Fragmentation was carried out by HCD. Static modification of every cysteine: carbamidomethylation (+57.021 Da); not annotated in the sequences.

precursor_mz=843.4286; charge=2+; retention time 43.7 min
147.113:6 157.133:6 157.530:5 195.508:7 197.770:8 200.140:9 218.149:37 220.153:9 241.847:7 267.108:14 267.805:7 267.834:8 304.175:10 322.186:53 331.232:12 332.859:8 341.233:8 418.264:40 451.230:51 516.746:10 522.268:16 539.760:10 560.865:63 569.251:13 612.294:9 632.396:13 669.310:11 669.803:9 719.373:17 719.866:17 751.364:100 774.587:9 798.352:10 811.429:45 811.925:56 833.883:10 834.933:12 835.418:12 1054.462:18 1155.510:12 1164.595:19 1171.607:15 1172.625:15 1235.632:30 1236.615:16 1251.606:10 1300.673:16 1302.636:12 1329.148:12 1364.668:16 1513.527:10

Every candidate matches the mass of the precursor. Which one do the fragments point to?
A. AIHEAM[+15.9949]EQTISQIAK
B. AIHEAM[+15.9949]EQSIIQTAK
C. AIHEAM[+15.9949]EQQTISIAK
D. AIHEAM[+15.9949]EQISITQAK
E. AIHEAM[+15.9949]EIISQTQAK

Option C, AIHEAM[+15.9949]EQQTISIAK. Count the b and y ions that match: 12 for A, 11 for B, 16 for C, 11 for D and 11 for E.

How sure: 99%
Peak assignments: 147.11 [y1]; 218.15 [y2]; 331.23 [y3]; 418.26 [y4]; 632.40 [y6]; 1164.60 [y10]; 1235.63 [y11]; 1364.67 [y12]; 751.36 [y13 2+]; 322.19 [b3]; 451.23 [b4]; 522.27 [b5]; 669.31 [b6]; 798.35 [b7]; 1054.46 [b9]; 1155.51 [b10]; 200.14 [y2-H2O]; 1300.67 [y12-CH4SO]; 719.37 [y13-CH4SO 2+]; 304.18 [b3-H2O]; 569.25 [b10-H2O 2+]; 669.80 [b12-NH3 2+]; 157.13 [a2]; 811.43 [parent-CH4SO 2+]; 834.93 [parent-NH3 2+]; 267.11 [int. HE]; 811.93 [parent-CH4SO 2+ isotope]